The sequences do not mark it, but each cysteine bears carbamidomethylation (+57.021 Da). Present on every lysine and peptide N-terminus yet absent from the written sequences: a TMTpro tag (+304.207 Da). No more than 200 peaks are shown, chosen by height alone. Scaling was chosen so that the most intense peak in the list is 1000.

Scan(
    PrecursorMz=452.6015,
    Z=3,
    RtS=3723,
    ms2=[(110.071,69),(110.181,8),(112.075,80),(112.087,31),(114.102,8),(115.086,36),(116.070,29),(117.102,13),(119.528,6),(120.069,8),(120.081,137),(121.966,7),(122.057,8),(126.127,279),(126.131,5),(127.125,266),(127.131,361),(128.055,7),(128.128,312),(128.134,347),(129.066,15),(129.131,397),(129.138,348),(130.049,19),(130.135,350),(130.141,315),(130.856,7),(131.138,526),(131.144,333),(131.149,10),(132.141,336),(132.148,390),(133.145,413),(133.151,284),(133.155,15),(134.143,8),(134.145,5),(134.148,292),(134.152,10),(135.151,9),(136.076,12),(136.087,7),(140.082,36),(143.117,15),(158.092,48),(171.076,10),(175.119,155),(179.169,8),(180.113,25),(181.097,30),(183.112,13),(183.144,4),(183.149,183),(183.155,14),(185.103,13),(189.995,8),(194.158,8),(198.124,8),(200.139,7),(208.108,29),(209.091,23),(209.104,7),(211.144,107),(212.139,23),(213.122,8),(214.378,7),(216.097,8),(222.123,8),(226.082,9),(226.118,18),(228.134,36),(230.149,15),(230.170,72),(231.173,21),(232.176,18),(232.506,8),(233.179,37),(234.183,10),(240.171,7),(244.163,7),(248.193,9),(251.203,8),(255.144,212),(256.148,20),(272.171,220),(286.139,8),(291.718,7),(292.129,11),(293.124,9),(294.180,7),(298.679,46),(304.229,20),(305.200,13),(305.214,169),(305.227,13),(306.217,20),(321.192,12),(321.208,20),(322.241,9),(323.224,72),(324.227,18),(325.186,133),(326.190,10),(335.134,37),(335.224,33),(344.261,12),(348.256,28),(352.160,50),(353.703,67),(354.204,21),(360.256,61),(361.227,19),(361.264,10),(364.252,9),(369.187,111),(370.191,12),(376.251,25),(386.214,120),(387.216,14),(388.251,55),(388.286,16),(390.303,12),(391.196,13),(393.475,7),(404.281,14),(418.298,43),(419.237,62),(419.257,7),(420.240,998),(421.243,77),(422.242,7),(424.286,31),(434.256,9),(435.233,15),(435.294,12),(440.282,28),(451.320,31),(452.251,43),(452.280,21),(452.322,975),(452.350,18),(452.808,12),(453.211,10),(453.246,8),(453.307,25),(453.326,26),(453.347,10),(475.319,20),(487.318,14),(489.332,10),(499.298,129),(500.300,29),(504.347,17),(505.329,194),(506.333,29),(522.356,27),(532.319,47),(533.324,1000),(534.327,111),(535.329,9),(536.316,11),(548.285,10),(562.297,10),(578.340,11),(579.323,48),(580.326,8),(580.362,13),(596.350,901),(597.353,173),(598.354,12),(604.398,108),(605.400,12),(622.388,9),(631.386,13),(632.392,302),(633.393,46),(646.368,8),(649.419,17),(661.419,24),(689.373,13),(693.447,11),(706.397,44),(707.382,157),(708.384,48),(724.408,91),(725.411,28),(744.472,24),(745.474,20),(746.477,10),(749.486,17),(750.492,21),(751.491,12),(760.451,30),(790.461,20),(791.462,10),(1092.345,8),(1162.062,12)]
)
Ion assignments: 112.087 = imm(R-17) | 126.127 = reporter | 126.131 = reporter | 127.125 = reporter | 127.131 = reporter | 128.128 = reporter | 128.134 = reporter | 129.131 = reporter | 129.138 = reporter | 130.135 = reporter | 130.141 = reporter | 131.138 = reporter | 131.144 = reporter | 131.149 = reporter | 132.141 = reporter | 132.148 = reporter | 133.145 = reporter | 133.151 = reporter | 133.155 = reporter | 134.143 = reporter | 134.145 = reporter | 134.148 = reporter | 134.152 = reporter | 135.151 = reporter | 158.092 = y1-17 | 175.119 = y1 | 183.149 = internal PI-28 | 198.124 = internal QP-28 | 200.139 = internal VQ-28 | 211.144 = internal PI | 226.118 = internal QP | 228.134 = internal VQ | 255.144 = y2-17 | 256.148 = y2-17 M+1 | 272.171 = y2 | 298.679 = y5^2 | 305.214 = cleaved tag | 306.217 = cleaved tag M+1 | 325.186 = internal VQP | 326.190 = internal VQP M+1 | 369.187 = y3-17 | 370.191 = y3-17 M+1 | 386.214 = y3 | 387.216 = y3 M+1 | 420.240 = b1 | 421.243 = b1 M+1 | 422.242 = internal PINP | 453.246 = internal QPIN | 499.298 = y4 | 500.300 = y4 M+1 | 505.329 = a2 | 506.333 = a2 M+1 | 533.324 = b2 | 534.327 = b2 M+1 | 535.329 = b2 M+2 | 579.323 = y5-17 | 580.326 = y5-17 M+1 | 596.350 = y5 | 597.353 = y5 M+1 | 598.354 = y5 M+2 | 604.398 = a3 | 605.400 = a3 M+1 | 632.392 = b3 | 633.393 = b3 M+1 | 707.382 = y6-17 | 708.384 = y6-17 M+1 | 724.408 = y6 | 725.411 = y6 M+1 | 760.451 = b4
Top candidate: DLVQPINPR
P(correct): 0.99
Theoretical neutral mass: 1354.7893 Da
Error: -4.9 ppm
Intensity explained: 77%
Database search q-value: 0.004
From protein: Growth arrest-specific protein 6 (GAS6, Q14393)
Organism: Homo sapiens
Measured neutral mass: 1354.783 Da
Residues the ladder does not order: none

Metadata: Taxonomy: Homo sapiens. Proteins were proteolysed with trypsin. Fragmentation was carried out by HCD, with Orbitrap Exploris 480 as the instrument.